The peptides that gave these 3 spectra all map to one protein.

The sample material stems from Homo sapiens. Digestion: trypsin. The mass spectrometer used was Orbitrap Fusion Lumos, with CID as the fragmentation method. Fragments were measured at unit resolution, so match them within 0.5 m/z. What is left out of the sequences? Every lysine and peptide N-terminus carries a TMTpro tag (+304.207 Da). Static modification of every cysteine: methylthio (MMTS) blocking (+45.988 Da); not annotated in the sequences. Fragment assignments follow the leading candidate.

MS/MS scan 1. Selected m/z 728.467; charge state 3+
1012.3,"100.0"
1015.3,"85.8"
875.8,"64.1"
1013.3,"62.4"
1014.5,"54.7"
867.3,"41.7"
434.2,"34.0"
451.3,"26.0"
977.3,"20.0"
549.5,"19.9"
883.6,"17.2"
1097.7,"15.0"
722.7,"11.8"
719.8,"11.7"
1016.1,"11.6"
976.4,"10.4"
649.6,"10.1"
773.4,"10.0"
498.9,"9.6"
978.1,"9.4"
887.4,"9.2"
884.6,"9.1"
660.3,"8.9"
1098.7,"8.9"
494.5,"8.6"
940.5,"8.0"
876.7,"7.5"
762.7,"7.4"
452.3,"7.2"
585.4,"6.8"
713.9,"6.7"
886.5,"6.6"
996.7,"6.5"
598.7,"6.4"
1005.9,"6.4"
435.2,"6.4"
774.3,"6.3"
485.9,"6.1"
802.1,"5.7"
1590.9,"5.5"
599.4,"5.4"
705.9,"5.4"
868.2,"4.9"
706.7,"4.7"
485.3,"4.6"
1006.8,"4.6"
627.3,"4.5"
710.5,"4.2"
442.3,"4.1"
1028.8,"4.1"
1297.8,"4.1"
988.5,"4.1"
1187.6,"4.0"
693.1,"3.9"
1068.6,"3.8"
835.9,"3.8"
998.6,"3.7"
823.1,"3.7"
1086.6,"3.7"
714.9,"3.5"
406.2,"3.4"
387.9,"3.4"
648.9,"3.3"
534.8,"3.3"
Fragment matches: {"406.2": "a(1)", "434.2": "b(1)", "435.2": "b(1) isotope", "442.3": "y(2) 2+", "451.3": "y(1)", "452.3": "y(1) isotope", "485.3": "b(6)-H2O 2+", "494.5": "b(6) 2+", "498.9": "y(3) 2+", "534.8": "b(7)-H2O 2+", "549.5": "y(4) 2+", "585.4": "b(8)-H2O 2+", "649.6": "y(6) 2+", "660.3": "b(3)", "722.7": "precursor-H2O 3+", "762.7": "y(8) 2+", "773.4": "b(4)", "774.3": "b(4) isotope", "867.3": "b(10) 2+", "875.8": "y(10) 2+", "883.6": "y(2)", "884.6": "y(2) isotope", "886.5": "b(5)", "996.7": "y(3)", "1068.6": "b(7)-H2O", "1086.6": "b(7)", "1097.7": "y(4)", "1098.7": "y(4) isotope", "1187.6": "b(8)", "1297.8": "y(6)"}
Proposed sequence: EPEIITVTLKK [99%]

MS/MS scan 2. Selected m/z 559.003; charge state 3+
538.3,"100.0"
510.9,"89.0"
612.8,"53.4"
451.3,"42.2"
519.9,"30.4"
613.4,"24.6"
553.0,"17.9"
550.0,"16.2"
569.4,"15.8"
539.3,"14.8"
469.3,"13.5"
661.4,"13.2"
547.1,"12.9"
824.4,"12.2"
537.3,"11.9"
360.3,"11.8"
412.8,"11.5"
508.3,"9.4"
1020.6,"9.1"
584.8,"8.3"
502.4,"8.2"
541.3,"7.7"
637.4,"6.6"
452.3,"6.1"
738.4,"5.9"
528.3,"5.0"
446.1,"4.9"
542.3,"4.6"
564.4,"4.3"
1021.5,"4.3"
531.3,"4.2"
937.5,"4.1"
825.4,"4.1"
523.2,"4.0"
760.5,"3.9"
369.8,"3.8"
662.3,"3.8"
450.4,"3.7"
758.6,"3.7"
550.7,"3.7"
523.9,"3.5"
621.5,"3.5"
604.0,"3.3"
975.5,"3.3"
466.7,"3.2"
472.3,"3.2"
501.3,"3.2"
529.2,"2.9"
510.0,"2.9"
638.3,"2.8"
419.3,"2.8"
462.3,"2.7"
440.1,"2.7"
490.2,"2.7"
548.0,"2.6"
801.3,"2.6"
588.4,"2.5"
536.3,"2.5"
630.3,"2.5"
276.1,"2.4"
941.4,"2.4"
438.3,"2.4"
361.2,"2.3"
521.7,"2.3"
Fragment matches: {"369.8": "y(4) 2+", "412.8": "b(4) 2+", "451.3": "y(1)", "452.3": "y(1) isotope", "469.3": "b(5) 2+", "508.3": "y(6) 2+", "510.9": "b(6)-H2O 2+", "519.9": "b(6) 2+", "538.3": "y(2)", "539.3": "y(2) isotope", "553.0": "precursor-H2O 3+", "569.4": "b(7) 2+", "612.8": "b(8) 2+", "637.4": "y(3)", "638.3": "y(3) isotope", "661.4": "b(3)", "662.3": "b(3) isotope", "738.4": "y(4)", "824.4": "b(4)", "825.4": "b(4) isotope", "937.5": "b(5)", "1020.6": "b(6)-H2O"}
Proposed sequence: DLQYITVSK [98%]

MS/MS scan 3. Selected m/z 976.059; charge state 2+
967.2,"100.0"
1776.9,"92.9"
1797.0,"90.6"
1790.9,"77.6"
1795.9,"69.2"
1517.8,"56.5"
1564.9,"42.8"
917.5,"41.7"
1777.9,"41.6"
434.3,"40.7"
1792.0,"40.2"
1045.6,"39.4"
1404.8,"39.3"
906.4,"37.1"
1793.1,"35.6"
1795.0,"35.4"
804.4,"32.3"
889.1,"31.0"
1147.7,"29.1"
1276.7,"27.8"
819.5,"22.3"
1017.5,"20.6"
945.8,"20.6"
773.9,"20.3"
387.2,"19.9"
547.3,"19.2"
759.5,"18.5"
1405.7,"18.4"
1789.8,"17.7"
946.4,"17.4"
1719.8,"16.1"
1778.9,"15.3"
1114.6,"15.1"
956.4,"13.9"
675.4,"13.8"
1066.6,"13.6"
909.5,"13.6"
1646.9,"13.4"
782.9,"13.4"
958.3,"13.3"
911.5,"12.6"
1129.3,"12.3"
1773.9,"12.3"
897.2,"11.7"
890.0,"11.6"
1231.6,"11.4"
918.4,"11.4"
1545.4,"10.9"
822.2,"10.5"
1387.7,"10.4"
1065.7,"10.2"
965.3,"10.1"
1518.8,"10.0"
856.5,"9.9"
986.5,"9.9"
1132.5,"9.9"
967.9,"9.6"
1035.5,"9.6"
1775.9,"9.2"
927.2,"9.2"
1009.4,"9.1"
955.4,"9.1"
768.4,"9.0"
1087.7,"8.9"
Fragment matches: {"387.2": "y(3)", "434.3": "b(1)", "547.3": "b(2)", "675.4": "b(3)", "759.5": "y(10) 2+", "782.9": "b(8) 2+", "804.4": "b(4)", "819.5": "y(4)", "889.1": "b(10) 2+", "906.4": "y(5)", "917.5": "b(5)", "918.4": "b(5) isotope", "967.2": "precursor-H2O 2+", "1017.5": "y(6)-NH3 or a(6)", "1045.6": "b(6)", "1114.6": "b(7)-H2O", "1132.5": "b(7)", "1147.7": "y(7)", "1276.7": "y(8)", "1387.7": "y(9)-NH3", "1404.8": "y(9)", "1405.7": "y(9) isotope", "1517.8": "y(10)", "1518.8": "y(10) isotope", "1564.9": "b(8)", "1776.9": "b(10)", "1777.9": "b(10) isotope"}
Proposed sequence: EIQELQSKPDR [99%]

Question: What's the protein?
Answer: Afadin (AFDN, P55196).